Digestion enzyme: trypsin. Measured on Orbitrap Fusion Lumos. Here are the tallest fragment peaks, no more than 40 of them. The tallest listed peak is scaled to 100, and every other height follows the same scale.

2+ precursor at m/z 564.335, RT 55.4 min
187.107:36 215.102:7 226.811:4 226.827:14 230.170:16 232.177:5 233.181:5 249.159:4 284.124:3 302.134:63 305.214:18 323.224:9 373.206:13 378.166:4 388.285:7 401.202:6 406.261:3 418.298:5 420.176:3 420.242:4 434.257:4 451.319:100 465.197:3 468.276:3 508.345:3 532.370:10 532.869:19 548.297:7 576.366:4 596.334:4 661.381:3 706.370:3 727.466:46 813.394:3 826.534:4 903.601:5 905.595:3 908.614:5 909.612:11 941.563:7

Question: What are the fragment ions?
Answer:
451.319: y1 +K(tmtpro)
727.466: y3 +YL
826.534: y4 +V
941.563: y5 +D
187.107: b2 +SV
302.134: b3 +D
401.202: b4 +V
284.124: b3-H2O
373.206: a4
215.102: internal VD
378.166: internal DVY
305.214: whole tag

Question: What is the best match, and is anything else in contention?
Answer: SVDVYLK(tmtpro) (strong)

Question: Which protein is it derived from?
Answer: Small ribosomal subunit protein uS11 (rpsK, Q6MJ34), residues 82 to 88.

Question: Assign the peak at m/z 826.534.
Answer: Assignment for m/z 826.534: y4, i.e. the last 4 residues (VYLK), charge 1+.